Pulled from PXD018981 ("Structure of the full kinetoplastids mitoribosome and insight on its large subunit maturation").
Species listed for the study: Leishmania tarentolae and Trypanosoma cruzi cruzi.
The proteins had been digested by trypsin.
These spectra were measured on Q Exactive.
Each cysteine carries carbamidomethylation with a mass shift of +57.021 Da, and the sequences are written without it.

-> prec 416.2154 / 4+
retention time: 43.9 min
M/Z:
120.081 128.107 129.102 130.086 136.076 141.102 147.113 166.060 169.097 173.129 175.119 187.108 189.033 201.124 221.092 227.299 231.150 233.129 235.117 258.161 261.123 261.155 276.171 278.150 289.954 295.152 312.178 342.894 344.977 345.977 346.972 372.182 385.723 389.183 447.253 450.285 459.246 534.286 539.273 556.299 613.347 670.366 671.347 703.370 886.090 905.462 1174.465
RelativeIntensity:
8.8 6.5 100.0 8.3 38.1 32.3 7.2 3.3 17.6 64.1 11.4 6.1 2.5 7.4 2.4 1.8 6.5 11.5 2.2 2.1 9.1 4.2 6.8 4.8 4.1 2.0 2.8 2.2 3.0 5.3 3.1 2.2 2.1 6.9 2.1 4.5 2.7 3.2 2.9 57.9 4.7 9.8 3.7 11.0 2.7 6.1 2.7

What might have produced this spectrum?
SLPAPYQPHHSSVNK (confidence 99%)

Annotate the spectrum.
147.113 y1; 261.155 y2; 447.253 y4; 534.286 y5; 671.347 y6; 905.462 y8; 201.124 b2; 129.102 y1-18; 130.086 y1-17; 173.129 a2; 389.183 int(PYQ); 136.076 Y immonium

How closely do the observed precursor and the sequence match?
The m/z calculates to 416.2153, so the error is +0.2 ppm.

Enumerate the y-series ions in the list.
y1, y2, y4, y5, y6 and y8.

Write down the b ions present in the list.
b2.

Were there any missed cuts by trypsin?
Zero missed sites.